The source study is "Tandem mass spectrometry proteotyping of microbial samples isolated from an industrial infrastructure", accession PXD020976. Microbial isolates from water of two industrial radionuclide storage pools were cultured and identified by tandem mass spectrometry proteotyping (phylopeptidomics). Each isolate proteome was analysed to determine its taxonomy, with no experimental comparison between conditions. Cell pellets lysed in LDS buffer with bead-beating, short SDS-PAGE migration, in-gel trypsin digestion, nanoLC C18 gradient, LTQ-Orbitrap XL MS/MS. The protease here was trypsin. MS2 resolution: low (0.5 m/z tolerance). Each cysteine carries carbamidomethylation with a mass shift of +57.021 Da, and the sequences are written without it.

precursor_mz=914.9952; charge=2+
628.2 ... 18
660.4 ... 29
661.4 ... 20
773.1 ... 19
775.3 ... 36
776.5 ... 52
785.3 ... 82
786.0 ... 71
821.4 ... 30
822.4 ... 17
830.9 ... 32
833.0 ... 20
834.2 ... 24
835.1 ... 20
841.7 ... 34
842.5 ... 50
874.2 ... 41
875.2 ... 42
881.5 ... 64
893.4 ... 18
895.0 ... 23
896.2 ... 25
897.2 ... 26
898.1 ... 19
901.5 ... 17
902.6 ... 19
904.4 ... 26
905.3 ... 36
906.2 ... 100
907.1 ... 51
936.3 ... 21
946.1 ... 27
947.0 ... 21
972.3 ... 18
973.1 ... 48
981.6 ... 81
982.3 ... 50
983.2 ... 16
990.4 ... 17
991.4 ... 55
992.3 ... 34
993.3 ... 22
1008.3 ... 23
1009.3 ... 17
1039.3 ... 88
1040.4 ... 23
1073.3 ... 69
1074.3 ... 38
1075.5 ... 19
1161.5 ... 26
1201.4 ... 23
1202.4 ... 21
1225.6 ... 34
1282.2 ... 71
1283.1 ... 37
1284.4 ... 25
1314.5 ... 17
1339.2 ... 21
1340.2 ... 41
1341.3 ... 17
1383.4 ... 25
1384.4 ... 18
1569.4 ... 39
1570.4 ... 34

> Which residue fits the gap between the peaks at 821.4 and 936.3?
The spacing of 114.9 matches aspartate (D), whose residue mass is 115.0.

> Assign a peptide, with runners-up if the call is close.
NAVTELKHDYLVADIK - 99%

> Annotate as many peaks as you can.
b6 628.2 | y13 2+ 773.1 | y7 821.4 | y7 M+1 822.4 | b8 893.4 | prec-H2O 2+ 906.2 | y8 936.3 | b9-H2O 990.4 | y9 1073.3 | y9 M+1 1074.3

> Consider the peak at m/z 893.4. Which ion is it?
The peak at m/z 893.4 is b8: the first 8 residues (NAVTELKH), charge 1+.

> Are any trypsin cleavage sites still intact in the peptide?
Missed sites: 1, after K7.